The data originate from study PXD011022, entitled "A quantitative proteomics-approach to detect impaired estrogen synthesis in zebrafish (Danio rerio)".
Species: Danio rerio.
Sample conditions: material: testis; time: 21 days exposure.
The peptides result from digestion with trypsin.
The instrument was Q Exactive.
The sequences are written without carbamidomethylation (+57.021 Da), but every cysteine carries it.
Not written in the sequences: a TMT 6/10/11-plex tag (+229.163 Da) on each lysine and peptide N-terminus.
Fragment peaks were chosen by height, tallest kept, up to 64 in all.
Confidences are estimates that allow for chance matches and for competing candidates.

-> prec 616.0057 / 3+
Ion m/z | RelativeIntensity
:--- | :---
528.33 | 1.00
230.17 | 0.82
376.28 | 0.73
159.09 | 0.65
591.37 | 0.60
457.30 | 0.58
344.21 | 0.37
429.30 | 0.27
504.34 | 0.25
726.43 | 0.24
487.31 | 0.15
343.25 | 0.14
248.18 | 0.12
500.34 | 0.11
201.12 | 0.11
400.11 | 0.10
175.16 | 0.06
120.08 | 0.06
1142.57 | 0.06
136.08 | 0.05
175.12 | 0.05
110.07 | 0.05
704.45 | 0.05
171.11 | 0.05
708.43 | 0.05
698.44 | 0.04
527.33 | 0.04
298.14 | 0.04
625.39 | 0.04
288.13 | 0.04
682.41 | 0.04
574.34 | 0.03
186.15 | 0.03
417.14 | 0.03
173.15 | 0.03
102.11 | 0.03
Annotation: 376.28 is y1; 504.34 is y2; 591.37 is y3; 704.45 is y4; 344.21 is b1; 457.30 is b2; 528.33 is b3; 625.39 is b4; 726.43 is b5; 1142.57 is b8; 487.31 is y2-NH3; 574.34 is y3-NH3; 708.43 is b5-H2O; 429.30 is a2; 500.34 is a3; 698.44 is a5; 201.12 is internal LS; 288.13 is internal TW; 417.14 is internal WDD; 159.09 is imm(W); 230.17 is tag ion
Candidate peptides:
1. NLAPTWDDLSQK, probability 0.99
PTMs: only the fixed ones; Theoretical neutral mass: 1845.0038 Da; Intensity explained: 87%; Cleavages seen: 9 of 11; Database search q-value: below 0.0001; Protein's organism: Danio rerio; Order not fixed by the main ion series: W6-D8